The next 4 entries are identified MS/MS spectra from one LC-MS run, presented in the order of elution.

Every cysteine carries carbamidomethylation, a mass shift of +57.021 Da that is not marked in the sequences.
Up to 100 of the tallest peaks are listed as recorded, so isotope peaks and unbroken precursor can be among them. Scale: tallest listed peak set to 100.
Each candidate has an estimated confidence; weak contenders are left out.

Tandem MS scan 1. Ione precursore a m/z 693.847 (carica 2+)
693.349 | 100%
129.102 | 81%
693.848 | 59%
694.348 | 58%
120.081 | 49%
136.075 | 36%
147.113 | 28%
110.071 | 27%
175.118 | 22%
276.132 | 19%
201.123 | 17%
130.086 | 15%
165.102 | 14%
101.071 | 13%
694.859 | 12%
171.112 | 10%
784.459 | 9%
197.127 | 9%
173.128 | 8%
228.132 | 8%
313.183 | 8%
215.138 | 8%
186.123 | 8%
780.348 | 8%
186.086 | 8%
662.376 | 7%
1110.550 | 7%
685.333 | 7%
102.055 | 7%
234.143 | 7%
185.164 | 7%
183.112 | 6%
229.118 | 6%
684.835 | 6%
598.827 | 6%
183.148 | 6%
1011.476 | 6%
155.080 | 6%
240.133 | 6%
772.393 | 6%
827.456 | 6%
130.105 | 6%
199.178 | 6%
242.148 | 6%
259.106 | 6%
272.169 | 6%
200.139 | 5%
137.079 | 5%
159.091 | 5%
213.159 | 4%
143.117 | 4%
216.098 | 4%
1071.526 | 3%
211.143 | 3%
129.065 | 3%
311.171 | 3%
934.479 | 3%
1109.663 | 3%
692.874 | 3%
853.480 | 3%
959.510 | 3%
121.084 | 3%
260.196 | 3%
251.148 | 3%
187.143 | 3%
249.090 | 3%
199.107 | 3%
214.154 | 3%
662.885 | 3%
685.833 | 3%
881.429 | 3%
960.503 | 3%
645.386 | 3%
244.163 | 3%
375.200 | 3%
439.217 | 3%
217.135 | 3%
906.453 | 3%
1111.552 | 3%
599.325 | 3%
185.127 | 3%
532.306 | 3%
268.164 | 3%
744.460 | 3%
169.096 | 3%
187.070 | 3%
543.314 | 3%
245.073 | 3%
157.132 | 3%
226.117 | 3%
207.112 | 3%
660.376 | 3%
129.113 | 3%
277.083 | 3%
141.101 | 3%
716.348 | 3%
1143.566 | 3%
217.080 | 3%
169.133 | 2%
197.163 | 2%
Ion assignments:
147.113 y1
439.217 y3
1011.476 y8
276.132 b2
375.200 b3
1110.550 b9
129.102 y1-H2O
130.086 y1-NH3
259.106 b2-NH3
684.835 precursor-NH3++
101.071 imm(Q)
102.055 imm(E)
120.081 imm(F)
136.075 imm(Y)
121.084 imm(F) isotope
130.105 y1-H2O isotope
137.079 imm(Y) isotope
685.333 precursor-NH3++ isotope
685.833 precursor-NH3++ 2nd isotope
1111.552 b9 isotope
Match: FQVMNEVVYEK with an M+1 precursor
Estimated probability: 0.99
Modified residues: none | Source protein: U5 small nuclear ribonucleoprotein 200 kDa helicase (100115700, A0A7M7G4R7) | Measured neutral mass: 1385.679 Da (M+1 peak)

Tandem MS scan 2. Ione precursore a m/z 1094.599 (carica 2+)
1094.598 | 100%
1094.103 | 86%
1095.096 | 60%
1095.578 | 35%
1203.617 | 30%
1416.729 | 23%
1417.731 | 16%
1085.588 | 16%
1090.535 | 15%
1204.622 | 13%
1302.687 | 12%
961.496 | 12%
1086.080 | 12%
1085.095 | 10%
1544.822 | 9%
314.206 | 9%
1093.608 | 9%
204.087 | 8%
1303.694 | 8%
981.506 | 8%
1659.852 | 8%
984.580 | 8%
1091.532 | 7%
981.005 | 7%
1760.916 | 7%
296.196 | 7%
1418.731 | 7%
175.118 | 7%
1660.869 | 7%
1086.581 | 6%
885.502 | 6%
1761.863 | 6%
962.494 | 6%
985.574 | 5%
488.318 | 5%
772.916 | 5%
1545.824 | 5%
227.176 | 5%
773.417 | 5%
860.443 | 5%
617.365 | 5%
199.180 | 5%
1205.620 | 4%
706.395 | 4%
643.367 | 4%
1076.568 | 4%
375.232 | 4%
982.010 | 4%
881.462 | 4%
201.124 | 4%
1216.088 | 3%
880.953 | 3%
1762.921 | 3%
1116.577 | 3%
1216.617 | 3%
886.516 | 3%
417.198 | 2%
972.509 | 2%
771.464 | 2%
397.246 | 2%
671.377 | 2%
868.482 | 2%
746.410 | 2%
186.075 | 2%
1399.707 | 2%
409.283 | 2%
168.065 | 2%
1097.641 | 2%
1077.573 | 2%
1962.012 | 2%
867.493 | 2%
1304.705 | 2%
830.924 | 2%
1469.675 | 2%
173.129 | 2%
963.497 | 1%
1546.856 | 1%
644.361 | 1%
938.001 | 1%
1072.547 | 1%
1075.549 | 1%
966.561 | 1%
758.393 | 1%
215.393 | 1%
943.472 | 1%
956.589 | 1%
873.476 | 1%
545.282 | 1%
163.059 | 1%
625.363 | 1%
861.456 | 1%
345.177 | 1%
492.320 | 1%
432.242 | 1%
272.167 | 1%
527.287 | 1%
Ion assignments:
175.118 y1
375.232 y3
488.318 y4
617.365 y5
746.410 y6
860.443 y7
961.496 y8
1090.535 y9
1203.617 y10
1302.687 y11
1416.729 y12
1544.822 y13
772.916 y13++
1659.852 y14
1760.916 y15
880.953 y15++
981.005 y17++
227.176 b2
314.206 b3
643.367 b6
771.464 b7
885.502 b8
984.580 b9
1097.641 b10
943.472 y8-H2O
1399.707 y12-NH3
972.509 y17-NH3++
296.196 b3-H2O
409.283 b4-H2O
625.363 b6-H2O
867.493 b8-H2O
868.482 b8-NH3
966.561 b9-H2O
199.180 a2
1085.095 precursor-H2O++
1085.588 precursor-NH3++
173.129 internal LS-CO
201.124 internal LS
345.177 internal TDK
417.198 internal SLTD
773.417 y13++ isotope
881.462 y15++ isotope
962.494 y8 isotope
963.497 y8 2nd isotope
981.506 y17++ isotope
982.010 y17++ 2nd isotope
1086.080 precursor-NH3++ isotope
1086.581 precursor-NH3++ 2nd isotope
1091.532 y9 isotope
1204.622 y10 isotope
1205.620 y10 2nd isotope
1303.694 y11 isotope
1304.705 y11 2nd isotope
1417.731 y12 isotope
1418.731 y12 2nd isotope
1545.824 y13 isotope
1660.869 y14 isotope
Match: LLSLTDKNVLETNEELSIR with an M+1 precursor
Estimated probability: 0.99
Modified residues: none | Source protein: Heat shock protein 83 (100114164, A0A7M7G1R4) | Measured neutral mass: 2187.183 Da (M+1 peak)

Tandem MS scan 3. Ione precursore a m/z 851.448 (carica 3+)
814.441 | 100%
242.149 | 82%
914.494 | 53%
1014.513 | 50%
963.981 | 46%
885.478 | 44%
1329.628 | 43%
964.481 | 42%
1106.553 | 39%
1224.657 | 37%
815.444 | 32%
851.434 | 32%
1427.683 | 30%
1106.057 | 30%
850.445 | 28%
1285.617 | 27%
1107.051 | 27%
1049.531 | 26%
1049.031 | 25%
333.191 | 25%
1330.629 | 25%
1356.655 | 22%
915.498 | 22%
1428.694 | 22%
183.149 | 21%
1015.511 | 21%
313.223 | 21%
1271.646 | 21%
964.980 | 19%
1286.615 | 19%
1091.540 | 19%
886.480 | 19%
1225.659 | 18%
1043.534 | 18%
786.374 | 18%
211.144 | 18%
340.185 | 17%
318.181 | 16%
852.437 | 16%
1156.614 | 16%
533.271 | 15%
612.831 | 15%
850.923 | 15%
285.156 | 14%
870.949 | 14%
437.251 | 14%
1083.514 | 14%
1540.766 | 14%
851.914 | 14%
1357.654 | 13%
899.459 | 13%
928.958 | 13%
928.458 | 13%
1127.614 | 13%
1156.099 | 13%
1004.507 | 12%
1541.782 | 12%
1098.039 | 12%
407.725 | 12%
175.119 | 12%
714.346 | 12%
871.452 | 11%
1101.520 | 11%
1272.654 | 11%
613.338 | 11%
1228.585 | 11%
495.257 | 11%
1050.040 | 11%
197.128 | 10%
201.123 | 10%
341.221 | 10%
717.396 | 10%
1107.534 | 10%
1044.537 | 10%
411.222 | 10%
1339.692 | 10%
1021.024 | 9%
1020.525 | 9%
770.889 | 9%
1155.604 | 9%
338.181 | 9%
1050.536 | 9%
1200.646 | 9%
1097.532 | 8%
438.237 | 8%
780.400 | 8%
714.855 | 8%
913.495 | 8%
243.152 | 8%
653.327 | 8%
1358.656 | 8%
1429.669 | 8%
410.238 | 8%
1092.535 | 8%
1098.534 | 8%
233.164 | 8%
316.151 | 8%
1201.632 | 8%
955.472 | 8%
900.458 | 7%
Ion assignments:
333.191 y2
533.271 y4
1004.507 y9
1091.540 y10
1228.585 y11
1285.617 y12
1356.655 y13
1427.683 y14
714.346 y14++
1540.766 y15
770.889 y15++
870.949 y17++
928.458 y18++
963.981 y19++
1020.525 y20++
1049.031 y21++
1106.057 y22++
1155.604 y23++
242.149 b3
341.221 b4
955.472 y19-NH3++
1097.532 y22-NH3++
437.251 b5-H2O
438.237 b5-NH3
495.257 b6-NH3
313.223 a4
285.156 internal AVN
316.151 internal DSL
243.152 b3 isotope
714.855 y14++ isotope
871.452 y17++ isotope
928.958 y18++ isotope
964.481 y19++ isotope
964.980 y19++ 2nd isotope
1021.024 y20++ isotope
1049.531 y21++ isotope
1050.040 y21++ 2nd isotope
1050.536 y21++ 3rd isotope
1092.535 y10 isotope
1098.039 y22-NH3++ isotope
1098.534 y22-NH3++ 2nd isotope
1106.553 y22++ isotope
1107.051 y22++ 2nd isotope
1156.099 y23++ isotope
1286.615 y12 isotope
1357.654 y13 isotope
1358.656 y13 2nd isotope
1428.694 y14 isotope
1541.782 y15 isotope
Match: VAAVNGIADSLIAAGHSDAATIAEWK with an M+1 precursor
Estimated probability: 0.99
Modified residues: none | Measured neutral mass: 2551.322 Da (M+1 peak)

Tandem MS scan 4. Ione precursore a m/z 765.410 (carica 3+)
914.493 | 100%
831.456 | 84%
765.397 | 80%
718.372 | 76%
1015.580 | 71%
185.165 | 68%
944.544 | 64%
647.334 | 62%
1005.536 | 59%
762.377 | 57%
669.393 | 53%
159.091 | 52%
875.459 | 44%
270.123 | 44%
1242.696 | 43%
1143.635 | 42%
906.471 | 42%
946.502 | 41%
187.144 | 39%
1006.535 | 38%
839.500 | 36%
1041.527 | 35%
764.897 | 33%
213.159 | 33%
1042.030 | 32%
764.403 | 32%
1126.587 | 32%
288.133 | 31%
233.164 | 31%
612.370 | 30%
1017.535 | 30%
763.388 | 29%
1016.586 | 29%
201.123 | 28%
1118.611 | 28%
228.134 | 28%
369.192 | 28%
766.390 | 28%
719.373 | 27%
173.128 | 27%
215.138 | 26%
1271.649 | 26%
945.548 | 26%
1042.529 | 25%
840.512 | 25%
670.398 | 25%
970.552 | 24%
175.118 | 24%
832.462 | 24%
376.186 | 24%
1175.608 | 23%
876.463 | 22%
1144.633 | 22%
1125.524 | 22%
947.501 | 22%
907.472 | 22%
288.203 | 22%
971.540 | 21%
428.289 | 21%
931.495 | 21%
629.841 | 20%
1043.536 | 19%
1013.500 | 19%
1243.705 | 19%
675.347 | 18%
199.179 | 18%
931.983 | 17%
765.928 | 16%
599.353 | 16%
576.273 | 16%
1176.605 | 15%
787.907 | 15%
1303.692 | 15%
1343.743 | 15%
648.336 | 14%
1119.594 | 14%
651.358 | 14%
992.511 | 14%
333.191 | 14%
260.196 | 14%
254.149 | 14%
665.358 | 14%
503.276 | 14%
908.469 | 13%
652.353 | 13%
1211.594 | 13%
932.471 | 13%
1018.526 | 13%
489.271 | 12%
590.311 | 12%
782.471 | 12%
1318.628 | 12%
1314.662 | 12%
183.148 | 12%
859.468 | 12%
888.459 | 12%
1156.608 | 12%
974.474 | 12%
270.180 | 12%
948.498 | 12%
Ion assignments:
260.196 y2
428.289 y4
612.370 y6
669.393 y7
782.471 y8
839.500 y9
970.552 y10
787.907 y16++
931.495 y19++
1041.527 y21++
213.159 b2
270.180 b3
1013.500 b10
1211.594 b12
185.165 a2
670.398 y7 isotope
1042.030 y21++ isotope
1042.529 y21++ 2nd isotope
Match: LVGYSTVGVDPTIMGIGPSPAIK with a sodium ion in place of a proton (+21.982 Da); the site is not settled
Estimated probability: 0.90
Source protein: Uncharacterized protein (100115937, A0A7M7GG25) | Measured neutral mass: 2293.208 Da
Likely interfering peptide: VVLHNIDDVLGTAAISVDQWK, 3+, precursor 765.08. Ions: y2 333.191, y5 675.347, y6 762.377, y7 875.459, b8 906.471, y8 946.502, b9 1005.536, y9 1017.535, y11 1175.608

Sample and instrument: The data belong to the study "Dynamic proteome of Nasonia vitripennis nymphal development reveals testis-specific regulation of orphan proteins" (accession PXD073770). This sample is of Nasonia vitripennis origin. Proteins were proteolysed with trypsin. The mass spectrometer was Q Exactive HF.